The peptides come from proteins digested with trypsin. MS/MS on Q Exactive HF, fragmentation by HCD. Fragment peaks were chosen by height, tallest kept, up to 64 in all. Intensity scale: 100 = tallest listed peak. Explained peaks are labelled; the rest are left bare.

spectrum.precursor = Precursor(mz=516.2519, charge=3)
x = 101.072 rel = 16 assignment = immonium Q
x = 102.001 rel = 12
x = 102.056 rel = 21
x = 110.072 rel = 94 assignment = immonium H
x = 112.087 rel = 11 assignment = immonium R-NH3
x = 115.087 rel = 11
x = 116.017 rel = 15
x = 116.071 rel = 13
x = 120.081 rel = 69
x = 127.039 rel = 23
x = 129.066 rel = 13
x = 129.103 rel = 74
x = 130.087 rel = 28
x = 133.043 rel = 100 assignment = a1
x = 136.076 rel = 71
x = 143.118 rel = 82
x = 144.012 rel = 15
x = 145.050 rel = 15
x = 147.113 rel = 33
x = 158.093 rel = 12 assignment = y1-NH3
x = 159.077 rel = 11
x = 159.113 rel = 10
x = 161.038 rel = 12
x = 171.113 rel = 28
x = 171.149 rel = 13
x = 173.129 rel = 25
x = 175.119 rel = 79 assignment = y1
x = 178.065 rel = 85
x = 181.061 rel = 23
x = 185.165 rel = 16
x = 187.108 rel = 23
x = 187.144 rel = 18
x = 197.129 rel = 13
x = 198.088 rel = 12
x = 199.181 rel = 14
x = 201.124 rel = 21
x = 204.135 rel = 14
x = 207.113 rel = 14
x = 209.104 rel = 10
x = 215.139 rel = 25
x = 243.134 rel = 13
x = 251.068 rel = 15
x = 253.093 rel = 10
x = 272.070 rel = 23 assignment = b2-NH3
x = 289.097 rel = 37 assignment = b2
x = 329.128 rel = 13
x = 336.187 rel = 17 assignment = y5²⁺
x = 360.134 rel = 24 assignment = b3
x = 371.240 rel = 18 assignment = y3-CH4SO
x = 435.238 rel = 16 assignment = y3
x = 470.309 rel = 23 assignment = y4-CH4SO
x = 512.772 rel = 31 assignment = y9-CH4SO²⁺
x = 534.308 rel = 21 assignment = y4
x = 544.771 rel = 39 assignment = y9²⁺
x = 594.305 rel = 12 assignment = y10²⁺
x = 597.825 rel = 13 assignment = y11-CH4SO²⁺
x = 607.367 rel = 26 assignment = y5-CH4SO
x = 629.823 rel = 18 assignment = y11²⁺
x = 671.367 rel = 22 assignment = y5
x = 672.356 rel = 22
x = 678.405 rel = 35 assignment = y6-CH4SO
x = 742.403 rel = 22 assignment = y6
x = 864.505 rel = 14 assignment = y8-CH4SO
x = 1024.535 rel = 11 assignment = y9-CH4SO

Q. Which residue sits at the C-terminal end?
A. Arginine, symbol R.

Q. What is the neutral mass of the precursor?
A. The expression (m/z − 1.00728) × 3 evaluates to 1545.734 Da.

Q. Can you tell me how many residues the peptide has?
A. The peptide has 13 residues.

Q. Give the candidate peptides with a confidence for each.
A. C[+57.0215]QAVC[+57.0215]SVAHVIM[+15.9949]R [high]